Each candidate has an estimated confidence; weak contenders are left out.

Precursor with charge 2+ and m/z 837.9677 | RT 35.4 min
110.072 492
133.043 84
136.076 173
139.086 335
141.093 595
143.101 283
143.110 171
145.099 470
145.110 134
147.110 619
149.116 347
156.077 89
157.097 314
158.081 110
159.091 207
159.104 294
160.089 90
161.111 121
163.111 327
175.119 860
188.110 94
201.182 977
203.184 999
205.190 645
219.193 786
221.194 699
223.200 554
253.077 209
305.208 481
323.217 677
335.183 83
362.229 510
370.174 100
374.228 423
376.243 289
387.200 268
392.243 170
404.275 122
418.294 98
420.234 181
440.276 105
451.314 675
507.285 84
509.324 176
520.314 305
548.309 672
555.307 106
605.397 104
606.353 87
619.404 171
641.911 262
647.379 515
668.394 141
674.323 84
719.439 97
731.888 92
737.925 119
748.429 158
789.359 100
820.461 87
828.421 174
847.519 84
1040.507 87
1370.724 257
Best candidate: (+304.21)-SYIC(+57.02)PDIAK(+304.21) (0.75)
Fragment assignments: y1 at 451.314, y5 at 847.519, b1 at 392.243, b2 at 555.307, b3 at 668.394, b4 at 828.421, b6 at 1040.507, C(cam) immonium at 133.043, Y immonium at 136.076

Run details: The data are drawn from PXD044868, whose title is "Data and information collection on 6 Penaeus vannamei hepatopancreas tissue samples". Derived from Penaeus vannamei. Recorded for this sample: material: hepatopancreas; treatment: white spot syndrome virus infection; time: 12 h post infection. Protease for the digest: trypsin. For these measurements the instrument was Q Exactive HF.